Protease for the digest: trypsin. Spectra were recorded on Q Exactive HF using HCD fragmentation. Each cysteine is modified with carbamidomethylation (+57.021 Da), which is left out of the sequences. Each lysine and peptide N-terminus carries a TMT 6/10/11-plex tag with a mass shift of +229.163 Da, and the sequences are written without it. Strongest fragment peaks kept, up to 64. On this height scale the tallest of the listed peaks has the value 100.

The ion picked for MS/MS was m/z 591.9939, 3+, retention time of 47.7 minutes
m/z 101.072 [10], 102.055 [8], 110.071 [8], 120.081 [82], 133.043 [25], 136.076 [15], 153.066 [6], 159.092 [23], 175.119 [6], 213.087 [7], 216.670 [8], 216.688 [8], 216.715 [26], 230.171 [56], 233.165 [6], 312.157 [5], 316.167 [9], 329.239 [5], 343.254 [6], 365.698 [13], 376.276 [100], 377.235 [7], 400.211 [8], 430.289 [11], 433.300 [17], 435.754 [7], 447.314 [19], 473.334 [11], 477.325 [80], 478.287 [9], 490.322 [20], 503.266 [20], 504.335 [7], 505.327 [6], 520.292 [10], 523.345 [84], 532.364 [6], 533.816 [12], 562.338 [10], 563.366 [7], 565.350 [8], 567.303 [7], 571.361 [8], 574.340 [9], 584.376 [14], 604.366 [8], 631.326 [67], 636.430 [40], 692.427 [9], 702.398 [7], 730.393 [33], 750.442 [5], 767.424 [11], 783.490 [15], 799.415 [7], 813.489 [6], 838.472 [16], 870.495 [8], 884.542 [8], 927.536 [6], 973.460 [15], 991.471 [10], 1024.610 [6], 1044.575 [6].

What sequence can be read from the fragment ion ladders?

The precursor ion (m/z 591.9939, charge 3+) has a neutral mass of 1772.960 Da.

y series, C-terminal residue first, counted from water plus a proton (19.018):
y1 376.276: +357.258 = K(+229.16)
y2 523.345: +147.069 = F
y3 636.430: +113.085 = L/I
y4 783.490: +147.060 = F
y5 884.542: +101.052 = T
y6 1044.575: +160.033 = C(+57.02)
What remains between the final y ion and the whole peptide (MH+)? 729.39 = unidentified residues

b-ion series, N-terminus onward, starting at 1.007 (a proton):
b(n) 503.266: +502.259 = a gap that could be C(+57.02) + L/I, or S + W, after taking off the terminal +229.16
b(n) 631.326: +128.060 = Q
b(n) 730.393: +99.067 = V
b(n) 991.471: +261.078 = a gap that could be C(+57.02) + T, or M(+15.99) + N

The steps fix <gap 502.259>QVCTFLFK, where a mass stands for residues that they leave open. Each L may be isoleucine.

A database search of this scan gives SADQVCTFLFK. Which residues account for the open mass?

The gap of 502.259 is (tmt)-SAD, calculated 502.259.
Peptide mass: 1772.954 Da (calculated).

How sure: 0.99
Peak assignments: 101.072 = imm Q | 120.081 = imm F | 133.043 = imm C(cam) | 230.171 = whole tag | 376.276 = y1 | 503.266 = b3 | 523.345 = y2 | 631.326 = b4 | 636.430 = y3 | 702.398 = a5 | 730.393 = b5 | 783.490 = y4 | 884.542 = y5 | 973.460 = b7-H2O | 991.471 = b7 | 1044.575 = y6